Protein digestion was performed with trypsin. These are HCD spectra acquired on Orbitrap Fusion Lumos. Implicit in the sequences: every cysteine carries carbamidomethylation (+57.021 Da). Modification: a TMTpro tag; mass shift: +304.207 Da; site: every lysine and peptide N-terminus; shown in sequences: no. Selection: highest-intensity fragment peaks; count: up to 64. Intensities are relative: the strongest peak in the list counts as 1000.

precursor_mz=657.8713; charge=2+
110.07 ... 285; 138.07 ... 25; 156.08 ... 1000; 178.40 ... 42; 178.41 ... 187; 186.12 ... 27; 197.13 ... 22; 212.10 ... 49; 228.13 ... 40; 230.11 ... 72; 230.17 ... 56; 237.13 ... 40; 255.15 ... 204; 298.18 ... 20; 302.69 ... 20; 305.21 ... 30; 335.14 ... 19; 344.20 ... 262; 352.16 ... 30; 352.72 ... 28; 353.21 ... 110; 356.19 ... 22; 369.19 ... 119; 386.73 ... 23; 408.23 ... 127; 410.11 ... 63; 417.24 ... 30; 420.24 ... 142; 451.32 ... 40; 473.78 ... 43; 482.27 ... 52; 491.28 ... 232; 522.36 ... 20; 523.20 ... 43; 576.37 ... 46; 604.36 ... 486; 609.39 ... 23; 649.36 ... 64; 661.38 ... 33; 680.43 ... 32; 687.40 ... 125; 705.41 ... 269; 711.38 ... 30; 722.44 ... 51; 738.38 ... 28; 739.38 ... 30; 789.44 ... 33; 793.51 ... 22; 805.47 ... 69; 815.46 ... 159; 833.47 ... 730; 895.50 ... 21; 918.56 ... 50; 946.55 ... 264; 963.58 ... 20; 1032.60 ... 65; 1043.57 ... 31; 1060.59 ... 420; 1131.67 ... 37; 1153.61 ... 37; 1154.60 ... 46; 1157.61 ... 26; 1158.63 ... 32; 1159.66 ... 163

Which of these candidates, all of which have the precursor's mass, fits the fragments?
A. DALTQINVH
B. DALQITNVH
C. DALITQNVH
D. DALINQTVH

Selected: A, DALTQINVH. Matched b and y ions stand at 15 for A, 12 for B, 12 for C and 10 for D.

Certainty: 0.99
Fragment annotation:
110.07 immonium H
138.07 y1-H2O
156.08 y1
212.10 internal-TQ-H2O
228.13 internal-IN
230.11 internal-TQ
237.13 y2-H2O
255.15 y2
305.21 whole tag
352.16 y3-NH3
356.19 y6^2
369.19 y3
420.24 b1
482.27 y4
491.28 b2
576.37 a3
604.36 b3
649.36 parent-NH3^2
687.40 b4-H2O
705.41 b4
711.38 y6
805.47 a5
815.46 b5-H2O
833.47 b5
895.50 y8
918.56 a6
946.55 b6
1032.60 a7
1043.57 b7-NH3
1060.59 b7
1131.67 a8
1159.66 b8